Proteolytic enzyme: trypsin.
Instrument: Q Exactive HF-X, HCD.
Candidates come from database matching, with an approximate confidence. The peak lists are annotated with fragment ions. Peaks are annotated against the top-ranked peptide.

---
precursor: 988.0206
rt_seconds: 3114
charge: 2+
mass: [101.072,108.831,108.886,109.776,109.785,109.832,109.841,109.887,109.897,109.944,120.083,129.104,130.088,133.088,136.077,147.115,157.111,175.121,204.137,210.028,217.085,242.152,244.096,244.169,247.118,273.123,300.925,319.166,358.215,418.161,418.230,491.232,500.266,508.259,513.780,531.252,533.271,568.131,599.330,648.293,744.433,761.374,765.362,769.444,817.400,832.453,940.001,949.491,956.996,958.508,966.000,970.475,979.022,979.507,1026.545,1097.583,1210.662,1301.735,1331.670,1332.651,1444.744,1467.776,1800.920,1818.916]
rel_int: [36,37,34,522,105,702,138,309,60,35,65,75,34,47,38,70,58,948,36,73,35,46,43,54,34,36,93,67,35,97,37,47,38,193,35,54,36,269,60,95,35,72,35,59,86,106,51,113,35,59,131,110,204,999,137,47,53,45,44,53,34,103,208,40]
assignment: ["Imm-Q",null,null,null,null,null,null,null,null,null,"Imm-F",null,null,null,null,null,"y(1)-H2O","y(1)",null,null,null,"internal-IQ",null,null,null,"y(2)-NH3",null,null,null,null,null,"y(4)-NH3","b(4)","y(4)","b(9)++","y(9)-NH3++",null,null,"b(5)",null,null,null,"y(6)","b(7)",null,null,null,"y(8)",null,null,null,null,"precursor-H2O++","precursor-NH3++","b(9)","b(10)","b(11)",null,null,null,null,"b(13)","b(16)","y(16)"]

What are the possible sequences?
RTNQVAVQEAIQEFADR
Certainty: secure
Alternative assignments: none close

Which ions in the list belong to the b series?
b4, b5, b7, b9, b10, b11, b13 and b16.

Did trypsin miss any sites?
The enzyme failed to cut after R1, giving a count of 1.

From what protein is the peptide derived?
Dyp-type peroxidase (KII88_06420, A0AB35G0G0, Leuconostoc gelidum), residues 28 to 44; the same sequence is also encoded elsewhere (other genes: 1).

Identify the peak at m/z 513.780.
m/z 513.780 is assigned as b(9)++, that is, the first 9 residues (RTNQVAVQE), charge 2+.